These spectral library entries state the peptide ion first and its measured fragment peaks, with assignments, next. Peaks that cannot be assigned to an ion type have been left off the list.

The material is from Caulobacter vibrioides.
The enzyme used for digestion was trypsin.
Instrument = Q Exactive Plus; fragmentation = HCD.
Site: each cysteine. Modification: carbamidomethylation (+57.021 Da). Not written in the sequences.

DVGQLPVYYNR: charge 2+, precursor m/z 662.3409
1109.576 14 "y9"; 924.495 19 "y7"; 811.409 100 "y6"; 794.376 2 "y6-NH3"; 714.354 4 "y5"
615.291 8 "y4"; 513.264 7 "b5"; 452.225 5 "y3"; 406.207 6 "y6++"; 400.183 13 "b4"
360.190 2 "internal-PVY"; 299.171 2 "internal-GQL"; 285.155 2 "internal-VGQ"; 272.125 6 "b3"; 215.103 40 "b2"
197.129 4 "internal-PV"; 187.108 50 "a2"; 186.087 24 "internal-GQ"; 175.119 10 "y1"; 169.133 2 "internal-PV-CO"
158.092 1 "y1-NH3"; 136.076 2 "imm Y"; 101.072 8 "imm Q"
Confidence: 99%